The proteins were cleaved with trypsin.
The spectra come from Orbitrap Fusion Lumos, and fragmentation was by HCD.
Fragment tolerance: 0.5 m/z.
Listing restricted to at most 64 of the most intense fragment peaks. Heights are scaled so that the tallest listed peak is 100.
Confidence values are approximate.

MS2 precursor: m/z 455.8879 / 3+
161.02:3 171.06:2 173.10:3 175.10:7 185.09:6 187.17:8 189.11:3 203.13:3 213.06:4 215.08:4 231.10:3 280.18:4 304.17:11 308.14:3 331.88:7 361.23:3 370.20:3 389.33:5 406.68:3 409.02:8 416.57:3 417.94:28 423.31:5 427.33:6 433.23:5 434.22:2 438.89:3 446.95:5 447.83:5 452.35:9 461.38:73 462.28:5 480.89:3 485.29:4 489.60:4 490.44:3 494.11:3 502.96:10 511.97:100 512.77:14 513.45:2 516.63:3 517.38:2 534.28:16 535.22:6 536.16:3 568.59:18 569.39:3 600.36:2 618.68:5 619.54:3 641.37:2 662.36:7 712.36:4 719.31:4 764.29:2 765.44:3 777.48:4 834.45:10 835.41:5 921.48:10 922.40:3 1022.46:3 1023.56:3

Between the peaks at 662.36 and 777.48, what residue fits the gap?
Difference 115.12, in line with aspartate (D) (residue mass 115.03).

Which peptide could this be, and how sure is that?
ETITSGDKTEER (99%)

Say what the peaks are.
175.10 [y1]; 203.13 [a2]; 231.10 [b2]; 304.17 [y2]; 389.33 [y6²⁺]; 417.94 [y7²⁺]; 433.23 [y3]; 452.35 [y8-H2O²⁺]; 461.38 [y8²⁺]; 502.96 [y9-H2O²⁺]; 511.97 [y9²⁺]; 534.28 [y4]; 535.22 [y4+i]; 568.59 [y10²⁺]; 662.36 [y5]; 777.48 [y6]; 834.45 [y7]; 835.41 [y7+i]; 921.48 [y8]; 922.40 [y8+i]; 1022.46 [y9]

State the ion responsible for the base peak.
The signal at m/z 511.97 is annotated y9²⁺: the last 9 residues (TSGDKTEER), charge 2+.

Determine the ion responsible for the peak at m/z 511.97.
m/z 511.97 represents y9²⁺, namely the last 9 residues (TSGDKTEER), charge 2+.